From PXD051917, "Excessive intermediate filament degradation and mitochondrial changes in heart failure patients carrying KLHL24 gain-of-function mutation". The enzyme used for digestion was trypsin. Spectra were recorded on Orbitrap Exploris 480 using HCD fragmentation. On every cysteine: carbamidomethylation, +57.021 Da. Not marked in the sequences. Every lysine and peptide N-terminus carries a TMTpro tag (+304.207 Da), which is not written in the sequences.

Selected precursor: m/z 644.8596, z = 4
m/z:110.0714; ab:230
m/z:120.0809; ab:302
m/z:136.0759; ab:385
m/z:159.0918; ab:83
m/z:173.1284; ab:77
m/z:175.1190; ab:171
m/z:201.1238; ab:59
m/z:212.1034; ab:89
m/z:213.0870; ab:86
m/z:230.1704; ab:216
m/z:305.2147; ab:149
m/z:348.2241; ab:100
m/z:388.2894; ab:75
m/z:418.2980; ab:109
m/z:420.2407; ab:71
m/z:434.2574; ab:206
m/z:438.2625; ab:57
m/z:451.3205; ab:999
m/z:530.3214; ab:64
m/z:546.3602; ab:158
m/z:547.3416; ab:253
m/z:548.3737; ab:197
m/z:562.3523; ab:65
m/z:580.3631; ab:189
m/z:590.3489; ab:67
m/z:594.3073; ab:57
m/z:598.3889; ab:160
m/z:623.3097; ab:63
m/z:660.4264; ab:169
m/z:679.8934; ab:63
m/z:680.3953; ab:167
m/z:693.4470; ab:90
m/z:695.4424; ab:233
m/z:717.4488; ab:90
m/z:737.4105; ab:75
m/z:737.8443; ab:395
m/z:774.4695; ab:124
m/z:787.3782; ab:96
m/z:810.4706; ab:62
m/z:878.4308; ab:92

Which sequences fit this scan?
- EIINTYTEAVQTVDPFK (confidence 99%)

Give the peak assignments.
immonium F = 120.0809, immonium Y = 136.0759, internal TV-CO = 173.1284, internal TV = 201.1238, internal DP = 213.0870, whole tag = 305.2147, y3²⁺ = 348.2241, b1 = 434.2574, y1 = 451.3205, b2 = 547.3416, y2 = 598.3889, b3 = 660.4264, y3 = 695.4424, b4 = 774.4695, y4 = 810.4706

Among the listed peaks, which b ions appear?
b1, b2, b3 and b4.

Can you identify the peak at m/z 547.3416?
The identity of the m/z 547.3416 peak is b2: the first 2 residues (EI), charge 1+.

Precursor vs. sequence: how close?
Against the calculated m/z of 644.8580, the error is +2.4 ppm.